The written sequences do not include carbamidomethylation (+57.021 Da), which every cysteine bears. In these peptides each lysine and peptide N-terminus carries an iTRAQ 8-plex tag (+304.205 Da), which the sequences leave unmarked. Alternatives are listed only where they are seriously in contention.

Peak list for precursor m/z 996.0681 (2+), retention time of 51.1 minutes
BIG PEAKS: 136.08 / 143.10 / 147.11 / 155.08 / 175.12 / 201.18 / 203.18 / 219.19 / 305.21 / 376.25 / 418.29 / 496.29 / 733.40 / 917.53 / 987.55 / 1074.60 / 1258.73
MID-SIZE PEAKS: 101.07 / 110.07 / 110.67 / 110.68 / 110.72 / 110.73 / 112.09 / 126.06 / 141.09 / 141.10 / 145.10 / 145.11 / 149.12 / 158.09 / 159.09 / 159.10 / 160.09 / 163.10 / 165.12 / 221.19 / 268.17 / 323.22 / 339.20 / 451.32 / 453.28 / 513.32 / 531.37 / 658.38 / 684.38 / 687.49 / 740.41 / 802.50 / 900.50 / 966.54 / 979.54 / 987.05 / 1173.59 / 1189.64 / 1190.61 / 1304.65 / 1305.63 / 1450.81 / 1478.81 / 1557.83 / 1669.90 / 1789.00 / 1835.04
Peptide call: LIRDDVLEGYPGLAR
Confidence: highly likely
Could also be: none
Elemental formula: C82[13C]7H147N24[15N]O26
Monoisotopic mass: 1990.1154 Da
Precursor mass error: +3.1 ppm
Explained intensity: 55%
Bonds covered: 9 of 14
Protein match: GST C-terminal domain-containing protein (PCOR1329_LOCUS4175, A0ABN9PQX9)
Neutral mass: 1990.122 Da
Residues whose order the peaks leave open: V6-E8, P11-A14
Peak assignments:
m/z 112.09: immonium R-NH3
m/z 136.08: immonium Y
m/z 155.08: internal-PG
m/z 158.09: y1-NH3
m/z 175.12: y1
m/z 268.17: internal-PGL
m/z 339.20: internal-PGLA
m/z 418.29: b1
m/z 496.29: y5-NH3
m/z 513.32: y5
m/z 531.37: b2
m/z 658.38: b9++
m/z 687.49: b3
m/z 733.40: y7
m/z 802.50: b4
m/z 900.50: b5-NH3
m/z 917.53: b5
m/z 987.05: parent-H2O++
m/z 987.55: parent-NH3++
m/z 1074.60: y10
m/z 1189.64: y11
m/z 1258.73: b8
m/z 1304.65: y12
m/z 1478.81: b10
m/z 1557.83: b11-H2O

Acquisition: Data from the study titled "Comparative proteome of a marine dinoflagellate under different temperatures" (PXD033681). The biological material was derived from Prorocentrum donghaiense. Sample details: material: cells; medium: K medium in filtered seawater (30 psu); itraq mix: 19, 22, 25 and 28 °C, two biological replicates each. Digested with trypsin. For these measurements the instrument was Q Exactive and fragmentation was done by HCD.